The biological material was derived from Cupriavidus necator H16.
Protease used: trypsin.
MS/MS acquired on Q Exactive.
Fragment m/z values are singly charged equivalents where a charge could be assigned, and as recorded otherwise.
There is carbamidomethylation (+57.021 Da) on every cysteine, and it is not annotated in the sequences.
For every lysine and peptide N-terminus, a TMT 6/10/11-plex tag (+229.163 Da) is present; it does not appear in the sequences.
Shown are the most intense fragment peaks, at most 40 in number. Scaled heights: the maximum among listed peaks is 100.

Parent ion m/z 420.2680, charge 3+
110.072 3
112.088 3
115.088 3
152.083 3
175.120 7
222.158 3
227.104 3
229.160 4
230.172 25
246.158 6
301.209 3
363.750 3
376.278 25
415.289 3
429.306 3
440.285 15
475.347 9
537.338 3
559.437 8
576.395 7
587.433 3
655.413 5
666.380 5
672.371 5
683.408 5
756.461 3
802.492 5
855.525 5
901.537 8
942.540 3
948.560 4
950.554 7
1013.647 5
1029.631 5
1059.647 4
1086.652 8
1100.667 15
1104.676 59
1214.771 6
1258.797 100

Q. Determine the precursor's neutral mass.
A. By the relation M = (m/z − 1.00728) × 3, M is 1257.782 Da.

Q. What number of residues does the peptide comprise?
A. 7 amino acid residues.

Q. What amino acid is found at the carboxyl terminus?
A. It is lysine (K).

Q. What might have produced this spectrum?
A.
  ARPETVK (0.99)

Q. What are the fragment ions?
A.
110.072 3 n/a
112.088 3 R-NH3 immonium
115.088 3 n/a
152.083 3 n/a
175.120 7 n/a
222.158 3 n/a
227.104 3 n/a
229.160 4 b_2²⁺
230.172 25 whole tag
246.158 6 n/a
301.209 3 b_1
363.750 3 n/a
376.278 25 y_1
415.289 3 n/a
429.306 3 n/a
440.285 15 b_2-NH3
475.347 9 y_2
537.338 3 b_3-NH3
559.437 8 n/a
576.395 7 y_3
587.433 3 n/a
655.413 5 a_4
666.380 5 b_4-NH3
672.371 5 n/a
683.408 5 b_4
756.461 3 n/a
802.492 5 y_5
855.525 5 n/a
901.537 8 n/a
942.540 3 n/a
948.560 4 n/a
950.554 7 n/a
1013.647 5 n/a
1029.631 5 n/a
1059.647 4 n/a
1086.652 8 n/a
1100.667 15 n/a
1104.676 59 n/a
1214.771 6 n/a
1258.797 100 prec

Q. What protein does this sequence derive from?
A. Phosphoenolpyruvate synthase (ppsA, Q0KA33), residues 336 to 342.

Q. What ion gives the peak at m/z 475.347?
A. m/z 475.347 corresponds to y_2, i.e. the last 2 residues (VK), charge 1+.

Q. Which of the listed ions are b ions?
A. b1, b2 and b4.